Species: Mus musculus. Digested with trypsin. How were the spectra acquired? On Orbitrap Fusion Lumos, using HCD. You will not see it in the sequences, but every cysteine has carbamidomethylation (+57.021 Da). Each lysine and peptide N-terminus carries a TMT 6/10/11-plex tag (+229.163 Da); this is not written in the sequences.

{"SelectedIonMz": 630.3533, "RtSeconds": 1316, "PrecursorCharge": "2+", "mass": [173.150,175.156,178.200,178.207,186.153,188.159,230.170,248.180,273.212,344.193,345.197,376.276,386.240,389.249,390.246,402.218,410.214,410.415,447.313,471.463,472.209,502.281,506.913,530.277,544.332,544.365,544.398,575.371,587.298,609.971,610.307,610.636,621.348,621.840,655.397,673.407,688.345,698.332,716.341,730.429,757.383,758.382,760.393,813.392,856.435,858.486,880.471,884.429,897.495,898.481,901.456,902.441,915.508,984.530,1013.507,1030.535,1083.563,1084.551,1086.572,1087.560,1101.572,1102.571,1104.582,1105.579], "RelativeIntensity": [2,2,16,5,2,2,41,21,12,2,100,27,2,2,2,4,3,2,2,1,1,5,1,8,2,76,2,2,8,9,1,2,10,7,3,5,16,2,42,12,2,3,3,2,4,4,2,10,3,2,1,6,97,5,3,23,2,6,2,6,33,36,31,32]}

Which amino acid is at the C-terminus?
Lysine (K)

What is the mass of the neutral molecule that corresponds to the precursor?
1258.692 Da; that is (m/z − 1.00728) times 2.

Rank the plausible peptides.
N(deam)GQGEPAK [99%]

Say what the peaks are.
- 376.276: y1
- 447.313: y2
- 544.365: y3
- 673.407: y4
- 730.429: y5
- 858.486: y6
- 915.508: y7
- 345.197: b1
- 402.218: b2
- 530.277: b3
- 587.298: b4
- 716.341: b5
- 813.392: b6
- 884.429: b7
- 655.397: y4-H2O
- 897.495: y7-H2O
- 898.481: y7-NH3
- 698.332: b5-H2O
- 502.281: a3
- 688.345: a5
- 856.435: a7
- 621.348: precursor-H2O++
- 621.840: precursor-NH3++
- 230.170: whole tag

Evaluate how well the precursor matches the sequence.
Calculated m/z: 630.3534; error: -0.2 ppm.

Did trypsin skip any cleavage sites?
None.